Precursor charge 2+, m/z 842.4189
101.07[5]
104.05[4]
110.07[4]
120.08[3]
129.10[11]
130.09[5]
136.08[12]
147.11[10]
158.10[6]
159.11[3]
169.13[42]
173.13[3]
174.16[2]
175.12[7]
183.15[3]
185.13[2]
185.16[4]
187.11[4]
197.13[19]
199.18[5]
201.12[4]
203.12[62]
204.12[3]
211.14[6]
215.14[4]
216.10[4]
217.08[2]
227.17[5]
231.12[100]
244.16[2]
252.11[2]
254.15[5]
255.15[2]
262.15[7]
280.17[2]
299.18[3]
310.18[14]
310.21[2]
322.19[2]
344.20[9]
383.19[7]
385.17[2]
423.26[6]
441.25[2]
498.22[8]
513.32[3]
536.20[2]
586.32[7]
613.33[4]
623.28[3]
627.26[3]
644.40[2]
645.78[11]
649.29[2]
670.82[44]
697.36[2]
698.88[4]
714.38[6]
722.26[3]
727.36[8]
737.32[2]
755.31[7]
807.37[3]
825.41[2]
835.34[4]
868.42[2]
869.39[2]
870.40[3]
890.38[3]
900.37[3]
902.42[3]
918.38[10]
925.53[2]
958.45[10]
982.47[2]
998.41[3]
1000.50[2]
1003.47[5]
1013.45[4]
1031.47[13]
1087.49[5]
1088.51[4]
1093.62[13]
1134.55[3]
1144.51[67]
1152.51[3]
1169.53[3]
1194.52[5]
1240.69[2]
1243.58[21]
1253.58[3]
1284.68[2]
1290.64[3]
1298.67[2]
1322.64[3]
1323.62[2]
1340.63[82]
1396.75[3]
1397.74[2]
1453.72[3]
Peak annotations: {"147.11": "y1", "310.18": "y2", "423.26": "y3", "586.32": "y4", "714.38": "y5", "958.45": "y7", "1087.49": "y8", "1144.51": "y9", "1243.58": "y10", "1340.63": "y11", "670.82": "y11^2", "1453.72": "y12", "727.36": "y12^2", "231.12": "b2", "344.20": "b3", "441.25": "b4", "129.10": "y1-H2O", "130.09": "y1-NH3", "697.36": "y5-NH3", "825.41": "y6-H2O", "1323.62": "y11-NH3", "203.12": "a2", "169.13": "internal PV-CO", "183.15": "internal IP-CO", "197.13": "internal PV", "211.14": "internal IP", "254.15": "internal PVG", "310.21": "internal VIP", "383.19": "internal PVGE", "498.22": "internal PVGED", "536.20": "internal DEQY", "627.26": "internal PVGEDE", "101.07": "Imm-Q", "104.05": "Imm-M", "136.08": "Imm-Y", "204.12": "a2 iso1"}
Putative peptide: MVIPVGEDEQYLYK
Confidence: very high
Modifications: none; Monoisotopic mass: 1682.8226 Da; Explained intensity: 71%; Bond coverage: 11 of 13; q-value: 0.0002; Source protein: Protein-L-isoaspartate O-methyltransferase (pcm, Q9KUI8); Organism: Vibrio cholerae; Observed mass: 1682.823 Da

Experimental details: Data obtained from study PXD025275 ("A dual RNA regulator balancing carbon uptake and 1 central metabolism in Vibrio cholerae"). The sample material stems from Vibrio cholerae O1 biovar El Tor str. N16961. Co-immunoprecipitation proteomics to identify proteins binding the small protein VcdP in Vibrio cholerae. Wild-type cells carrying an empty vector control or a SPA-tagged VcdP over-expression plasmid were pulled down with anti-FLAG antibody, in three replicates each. Anti-FLAG co-immunoprecipitation from mid-log LB cultures; SP3 cleanup, reduction, alkylation, trypsin digestion; nanoLC on Acclaim PepMap C18 (50 cm) coupled to Q Exactive Plus; Proteome Discoverer SequestHT search. Conditions of this sample: material: cell lysate immunoprecipitate; genotype: wild type with SPA-tagged vcdP over-expression plasmid; treatment: anti-FLAG pull-down; medium: LB; time: mid-log phase. Protease for the digest: trypsin. The instrument was Q Exactive Plus, and the fragmentation method was HCD.